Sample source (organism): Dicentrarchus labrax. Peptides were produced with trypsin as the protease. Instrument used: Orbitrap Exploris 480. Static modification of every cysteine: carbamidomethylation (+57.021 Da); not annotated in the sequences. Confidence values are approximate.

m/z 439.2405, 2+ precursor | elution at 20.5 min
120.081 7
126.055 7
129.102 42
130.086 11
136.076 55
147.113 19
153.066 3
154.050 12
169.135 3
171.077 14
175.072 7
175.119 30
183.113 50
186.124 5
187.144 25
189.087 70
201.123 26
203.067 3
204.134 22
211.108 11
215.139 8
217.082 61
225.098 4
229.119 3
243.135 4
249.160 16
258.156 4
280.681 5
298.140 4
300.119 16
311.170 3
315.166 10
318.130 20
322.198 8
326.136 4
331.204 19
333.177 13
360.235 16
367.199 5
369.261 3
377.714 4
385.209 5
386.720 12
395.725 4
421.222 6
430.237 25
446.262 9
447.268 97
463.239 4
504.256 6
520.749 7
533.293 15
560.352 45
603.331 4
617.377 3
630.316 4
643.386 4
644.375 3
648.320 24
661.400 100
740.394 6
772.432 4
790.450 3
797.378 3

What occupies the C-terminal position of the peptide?
R, that is, arginine.

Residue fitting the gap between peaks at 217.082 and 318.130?
Gap: 101.048 | Match: threonine (T) | Residue mass: 101.048

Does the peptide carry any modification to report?
No, nothing to report.

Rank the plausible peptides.
SETISGKR, 99%

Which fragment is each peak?
175.119  y1
360.235  y3
447.268  y4
560.352  y5
280.681  y5^2
661.400  y6
331.204  y6^2
790.450  y7
395.725  y7^2
217.082  b2
318.130  b3
643.386  y6-18
644.375  y6-17
322.198  y6-18^2
772.432  y7-18
386.720  y7-18^2
300.119  b3-18
189.087  a2
430.237  p-18^2
183.113  int IS-18
186.124  int GK
187.144  int TI-28
201.123  int IS
215.139  int TI

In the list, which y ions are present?
y1, y3, y4, y5, y6 and y7.

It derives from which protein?
Plasminogen (plg, A0A8C4EPU0), residues 394 to 401.

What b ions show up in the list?
b2 and b3.

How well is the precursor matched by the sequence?
We calculate m/z 439.2405, so the error is -0.1 ppm.